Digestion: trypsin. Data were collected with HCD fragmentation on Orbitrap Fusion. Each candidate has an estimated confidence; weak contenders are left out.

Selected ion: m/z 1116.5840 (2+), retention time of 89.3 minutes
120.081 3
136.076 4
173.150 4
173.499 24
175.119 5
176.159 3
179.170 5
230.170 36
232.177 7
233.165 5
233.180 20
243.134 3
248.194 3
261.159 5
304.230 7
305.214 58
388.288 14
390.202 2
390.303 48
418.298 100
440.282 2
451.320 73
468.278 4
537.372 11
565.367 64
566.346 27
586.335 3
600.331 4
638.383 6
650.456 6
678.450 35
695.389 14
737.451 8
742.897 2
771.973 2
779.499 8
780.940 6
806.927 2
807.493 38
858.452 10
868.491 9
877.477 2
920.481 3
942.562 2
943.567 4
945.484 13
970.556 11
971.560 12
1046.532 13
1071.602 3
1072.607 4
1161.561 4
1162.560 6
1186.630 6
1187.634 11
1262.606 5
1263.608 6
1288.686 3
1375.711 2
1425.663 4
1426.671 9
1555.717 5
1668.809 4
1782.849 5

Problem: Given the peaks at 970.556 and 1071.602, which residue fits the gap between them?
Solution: The peaks are 101.046 apart, matching threonine (T) with residue mass 101.048.

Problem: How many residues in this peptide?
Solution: It has 13 residues.

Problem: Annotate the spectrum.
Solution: 451.320 y1 | 566.346 y2 | 695.389 y3 | 858.452 y4 | 945.484 y5 | 1046.532 y6 | 1161.561 y7 | 1262.606 y8 | 1425.663 y9 | 418.298 b1 | 565.367 b2 | 678.450 b3 | 807.493 b4 | 970.556 b5 | 1071.602 b6 | 1186.630 b7 | 390.303 a1 | 537.372 a2 | 650.456 a3 | 779.499 a4 | 942.562 a5 | 233.165 int. FL-CO | 243.134 int. LE | 261.159 int. FL | 390.202 int. FLE | 120.081 immonium F | 136.076 immonium Y | 305.214 tag ion | 971.560 b5 isotope | 1072.607 b6 isotope | 1162.560 y7 isotope | 1263.608 y8 isotope

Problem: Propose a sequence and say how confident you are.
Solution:
1. [+304.2071]-LFLEYTDTSYEDK[+304.2071]	99%